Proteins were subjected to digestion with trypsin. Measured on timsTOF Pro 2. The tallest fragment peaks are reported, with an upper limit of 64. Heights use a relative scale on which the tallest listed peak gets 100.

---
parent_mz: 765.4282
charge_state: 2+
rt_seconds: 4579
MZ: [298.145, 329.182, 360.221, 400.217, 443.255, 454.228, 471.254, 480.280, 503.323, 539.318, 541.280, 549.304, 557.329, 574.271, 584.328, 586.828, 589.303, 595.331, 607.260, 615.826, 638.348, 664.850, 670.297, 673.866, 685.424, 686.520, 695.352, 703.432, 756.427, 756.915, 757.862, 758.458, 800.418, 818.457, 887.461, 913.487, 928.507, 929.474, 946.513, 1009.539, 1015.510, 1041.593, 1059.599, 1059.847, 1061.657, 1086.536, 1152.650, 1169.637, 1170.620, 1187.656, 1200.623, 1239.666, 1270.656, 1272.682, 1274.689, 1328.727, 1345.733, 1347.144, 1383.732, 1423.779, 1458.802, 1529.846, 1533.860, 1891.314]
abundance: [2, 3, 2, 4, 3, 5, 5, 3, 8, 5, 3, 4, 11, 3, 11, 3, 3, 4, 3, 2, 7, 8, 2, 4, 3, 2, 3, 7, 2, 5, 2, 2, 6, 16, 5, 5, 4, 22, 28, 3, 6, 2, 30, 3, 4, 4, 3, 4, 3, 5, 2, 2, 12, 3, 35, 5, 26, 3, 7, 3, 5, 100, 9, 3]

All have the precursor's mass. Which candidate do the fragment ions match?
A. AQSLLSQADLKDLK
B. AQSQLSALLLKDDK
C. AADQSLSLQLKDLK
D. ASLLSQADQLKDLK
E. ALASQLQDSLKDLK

(E)
Matched ions (b and y): 5 for A, 2 for B, 4 for C, 4 for D and 11 for E.

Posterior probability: 99%
Fragment matches:
329.182 → internal SQL
400.217 → internal LASQ
454.228 → b5-NH3
471.254 → b5
664.850 → y12-NH3²⁺
685.424 → y6-H2O
703.432 → y6
756.427 → precursor-H2O²⁺
756.915 → precursor-NH3²⁺
818.457 → y7
928.507 → y8-H2O
946.513 → y8
1041.593 → y9-H2O
1059.599 → y9
1169.637 → y10-H2O
1170.620 → y10-NH3
1187.656 → y10
1270.656 → b12
1274.689 → y11
1345.733 → y12
1383.732 → b13
1458.802 → y13
1529.846 → precursor